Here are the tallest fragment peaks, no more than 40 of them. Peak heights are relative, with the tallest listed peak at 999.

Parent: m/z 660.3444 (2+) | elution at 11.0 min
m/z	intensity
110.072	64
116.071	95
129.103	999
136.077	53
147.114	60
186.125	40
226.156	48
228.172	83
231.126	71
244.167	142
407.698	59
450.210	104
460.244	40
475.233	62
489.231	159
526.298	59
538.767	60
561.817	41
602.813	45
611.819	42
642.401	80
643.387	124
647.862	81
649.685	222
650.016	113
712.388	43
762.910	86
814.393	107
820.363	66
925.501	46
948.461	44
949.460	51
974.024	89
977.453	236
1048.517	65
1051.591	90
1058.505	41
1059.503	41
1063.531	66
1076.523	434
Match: KQHEGYAYVKP, probability 99%
Chemical formula: C61H90N16O17
Monoisotopic mass: 1318.6670 Da
Backbone bonds with an ion: 5 of 10
Source protein: DsrE/DsrF-like family (DEACI_1552, A0A8S0W884)
Residues: 119-129
Taxon: Acididesulfobacillus acetoxydans
Neutral mass: 1318.674 Da
Order not shown by the fragments: K1-Q2, H3-A7
Labelled peaks: imm(H) (110.072); y(1) (116.071); imm(Y) (136.077); y(2)-H2O (226.156); y(2) (244.167); b(7)²⁺ (407.698); b(8)²⁺ (489.231); b(9)²⁺ (538.767); b(10)²⁺ (602.813); b(7) (814.393); a(8) (949.460); b(8) (977.453); b(9)-H2O (1058.505); b(9)-NH3 (1059.503); y(9) (1063.531); b(9) (1076.523)

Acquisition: Species of origin: Acididesulfobacillus acetoxydans. Sample details: strain: DSM 29876; material: cells; medium: anoxic basal medium with glycerol and yeast extract; time: mid-exponential phase; treatment: nitrate as electron acceptor (20 mM nitrate). The peptides result from digestion with trypsin. The fragmentation method was HCD, and the measurements were made on Orbitrap Exploris 480.